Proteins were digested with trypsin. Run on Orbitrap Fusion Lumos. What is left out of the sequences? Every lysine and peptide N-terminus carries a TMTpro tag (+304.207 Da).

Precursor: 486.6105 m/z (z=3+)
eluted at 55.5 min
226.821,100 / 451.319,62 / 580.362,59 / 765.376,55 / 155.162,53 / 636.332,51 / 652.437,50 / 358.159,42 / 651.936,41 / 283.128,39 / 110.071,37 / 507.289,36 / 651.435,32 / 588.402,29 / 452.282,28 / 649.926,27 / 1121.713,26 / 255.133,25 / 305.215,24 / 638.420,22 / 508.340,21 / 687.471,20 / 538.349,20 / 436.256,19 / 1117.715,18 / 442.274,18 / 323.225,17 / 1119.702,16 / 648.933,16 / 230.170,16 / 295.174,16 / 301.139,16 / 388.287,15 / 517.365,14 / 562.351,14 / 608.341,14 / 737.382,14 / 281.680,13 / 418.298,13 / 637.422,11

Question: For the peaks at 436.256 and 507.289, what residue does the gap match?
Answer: Measured gap 71.033 versus residue mass 71.037: a match to alanine (A).

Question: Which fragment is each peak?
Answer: y2-18^2 at 281.680; cleaved tag at 305.215; b1 at 436.256; y1 at 451.319; b2 at 507.289; y2-18 at 562.351; y2 at 580.362; a3 at 608.341; b3 at 636.332; a4 at 737.382; b4 at 765.376

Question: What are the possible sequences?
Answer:
1. MAEEIEK [high]

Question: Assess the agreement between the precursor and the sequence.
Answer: Calculation gives m/z 486.6104, hence an error of +0.3 ppm.

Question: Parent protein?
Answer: histidine kinase (kdpD, Q6MLZ7), residues 271 to 277.

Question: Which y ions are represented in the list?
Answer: y1 and y2.

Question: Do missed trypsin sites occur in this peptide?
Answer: There are none.